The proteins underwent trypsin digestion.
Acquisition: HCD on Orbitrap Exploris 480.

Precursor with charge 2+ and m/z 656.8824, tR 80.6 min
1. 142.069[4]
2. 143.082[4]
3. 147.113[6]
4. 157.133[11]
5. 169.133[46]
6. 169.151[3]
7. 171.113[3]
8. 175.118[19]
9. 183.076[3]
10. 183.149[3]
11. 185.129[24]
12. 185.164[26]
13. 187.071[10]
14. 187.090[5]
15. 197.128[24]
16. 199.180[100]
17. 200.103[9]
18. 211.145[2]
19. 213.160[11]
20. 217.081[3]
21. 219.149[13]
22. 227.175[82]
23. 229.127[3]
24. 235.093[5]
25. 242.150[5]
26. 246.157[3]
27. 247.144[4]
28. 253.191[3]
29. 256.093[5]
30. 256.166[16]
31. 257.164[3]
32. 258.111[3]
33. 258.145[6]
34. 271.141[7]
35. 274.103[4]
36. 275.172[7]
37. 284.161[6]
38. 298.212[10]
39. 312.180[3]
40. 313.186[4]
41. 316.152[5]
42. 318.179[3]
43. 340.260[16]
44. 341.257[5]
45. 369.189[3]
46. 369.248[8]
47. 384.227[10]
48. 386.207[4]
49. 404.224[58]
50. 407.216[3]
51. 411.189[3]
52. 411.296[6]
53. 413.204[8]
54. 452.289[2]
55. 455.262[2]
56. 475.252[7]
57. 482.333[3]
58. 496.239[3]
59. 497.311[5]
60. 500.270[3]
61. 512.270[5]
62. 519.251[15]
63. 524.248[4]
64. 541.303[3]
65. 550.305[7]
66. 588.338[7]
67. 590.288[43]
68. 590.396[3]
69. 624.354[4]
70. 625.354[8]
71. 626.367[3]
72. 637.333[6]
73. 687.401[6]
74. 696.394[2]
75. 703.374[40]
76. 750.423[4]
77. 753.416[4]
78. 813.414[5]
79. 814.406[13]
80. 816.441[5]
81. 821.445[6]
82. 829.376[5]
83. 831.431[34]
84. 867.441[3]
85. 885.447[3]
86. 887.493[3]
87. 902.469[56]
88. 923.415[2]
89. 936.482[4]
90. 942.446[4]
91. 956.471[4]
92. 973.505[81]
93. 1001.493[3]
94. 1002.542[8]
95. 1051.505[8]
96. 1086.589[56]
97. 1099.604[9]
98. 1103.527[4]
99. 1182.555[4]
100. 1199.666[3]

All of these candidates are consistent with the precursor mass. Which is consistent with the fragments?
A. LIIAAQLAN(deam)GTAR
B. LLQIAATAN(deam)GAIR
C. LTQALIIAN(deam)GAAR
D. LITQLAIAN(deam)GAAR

Candidate A: LIIAAQLAN(deam)GTAR.

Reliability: 99%
Explained peaks:
- 143.082: internal-AA
- 157.133: internal-IA-CO
- 175.118: y1
- 185.129: internal-IA
- 187.071: internal-AN(deam)
- 199.180: a2
- 200.103: internal-AQ
- 227.175: b2
- 229.127: y2-NH3
- 242.150: internal-QL
- 246.157: y2
- 256.093: internal-N(deam)GT-H2O
- 256.166: internal-IAA
- 271.141: internal-AAQ
- 274.103: internal-N(deam)GT
- 298.212: internal-IIA
- 313.186: internal-AQL
- 340.260: b3
- 369.248: internal-IIAA
- 384.227: internal-IAAQ
- 404.224: y4
- 407.216: y8-H2O++
- 411.296: b4
- 482.333: b5
- 519.251: y5
- 590.288: y6
- 703.374: y7
- 813.414: y8-H2O
- 814.406: y8-NH3
- 831.431: y8
- 885.447: y9-NH3
- 902.469: y9
- 956.471: y10-NH3
- 973.505: y10
- 1086.589: y11
- 1199.666: y12